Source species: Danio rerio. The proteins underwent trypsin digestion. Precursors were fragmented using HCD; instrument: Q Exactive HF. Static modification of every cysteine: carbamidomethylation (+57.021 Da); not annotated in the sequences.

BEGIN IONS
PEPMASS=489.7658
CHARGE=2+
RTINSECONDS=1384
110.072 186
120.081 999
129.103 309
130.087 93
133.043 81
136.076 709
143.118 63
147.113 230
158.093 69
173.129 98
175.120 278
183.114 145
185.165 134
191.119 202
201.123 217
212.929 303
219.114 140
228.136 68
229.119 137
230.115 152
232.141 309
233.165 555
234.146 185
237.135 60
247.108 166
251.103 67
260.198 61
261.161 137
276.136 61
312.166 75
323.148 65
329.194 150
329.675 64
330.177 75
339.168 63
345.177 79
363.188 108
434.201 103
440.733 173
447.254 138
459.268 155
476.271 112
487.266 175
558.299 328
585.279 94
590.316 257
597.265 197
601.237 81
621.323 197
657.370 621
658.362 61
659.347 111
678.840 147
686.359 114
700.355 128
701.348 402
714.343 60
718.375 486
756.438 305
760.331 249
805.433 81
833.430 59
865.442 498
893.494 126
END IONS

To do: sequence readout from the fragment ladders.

The neutral mass of the precursor (m/z 489.7658, 2+) is 977.517 Da.

Reading the y ions from the C-terminus, with water plus a proton (19.018) as the start:
y1 147.113: +128.095 = K
y2 234.146: +87.033 = S
y3 363.188: +129.042 = E
y4 476.271: +113.083 = L/I
y5 590.316: +114.045 = N
y6 718.375: +128.059 = Q
y7 865.442: +147.067 = F
Whole peptide (MH+) minus the last y ion: 113.08 = L/I

Peptide match IFQNLESK; calc. mass 977.518 Da. The masses do not tell L from I, so that choice is not read from the ladders.

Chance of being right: 0.99
Assigned peaks:
- immonium F, 120.081
- y1-H2O, 129.103
- y1-NH3, 130.087
- y1, 147.113
- a2, 233.165
- y2, 234.146
- b2, 261.161
- y3-H2O, 345.177
- y3, 363.188
- y4, 476.271
- y5, 590.316
- y6-NH3, 701.348
- y6, 718.375
- y7, 865.442
Apparently also in the isolation window: LDYGQHVVAGTPGR (3+), giving y1 175.120, b2 229.119, y2 232.141, y3 329.194, y5 487.266, y6 558.299, y7 657.370, y8 756.438, y9 893.494